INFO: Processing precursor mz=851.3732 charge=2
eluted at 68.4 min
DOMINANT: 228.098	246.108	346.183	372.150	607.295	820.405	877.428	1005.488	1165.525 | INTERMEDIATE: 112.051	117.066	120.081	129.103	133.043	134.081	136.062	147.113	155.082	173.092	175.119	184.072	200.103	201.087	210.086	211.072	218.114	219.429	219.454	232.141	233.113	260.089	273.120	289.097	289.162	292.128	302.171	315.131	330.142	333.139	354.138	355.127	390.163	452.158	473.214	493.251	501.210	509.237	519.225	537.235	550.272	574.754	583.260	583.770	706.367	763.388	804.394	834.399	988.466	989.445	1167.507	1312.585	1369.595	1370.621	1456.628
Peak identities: 175.119 = y1, 232.141 = y2, 289.162 = y3, 346.183 = y4, 493.251 = y5, 550.272 = y6, 607.295 = y7, 706.367 = y8, 763.388 = y9, 820.405 = y10, 877.428 = y11, 1005.488 = y12, 1165.525 = y13, 583.260 = y13++, 1312.585 = y14, 1369.595 = y15, 1456.628 = y16, 246.108 = b2, 333.139 = b3, 390.163 = b4, 537.235 = b5, 988.466 = y12-NH3, 574.754 = y13-NH3++, 228.098 = b2-H2O, 315.131 = b3-H2O, 372.150 = b4-H2O, 519.225 = b5-H2O, 117.066 = a1, 218.114 = a2, 509.237 = a5, 289.097 = int. C[Carbamidomethyl]Q, 292.128 = int. SGF, 452.158 = int. SGFC[Carbamidomethyl], 120.081 = imm F, 133.043 = imm C(cam)
Rank 1: [Carbamidomethyl]-STSGFC[Carbamidomethyl]QGGGVGGFGGGR [medium, 70%]

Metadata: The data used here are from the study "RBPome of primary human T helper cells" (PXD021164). Source species: Homo sapiens. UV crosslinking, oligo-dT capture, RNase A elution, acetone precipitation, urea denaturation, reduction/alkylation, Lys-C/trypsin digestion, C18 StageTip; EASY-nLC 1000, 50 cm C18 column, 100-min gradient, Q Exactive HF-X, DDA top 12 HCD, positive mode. The sample: material: CD4+ T helper cells (TH0 culture); treatment: UV crosslinking; extract: oligo-dT RNA interactome capture eluate, RNase treated. Digested with trypsin. Ion dissociation was performed by HCD.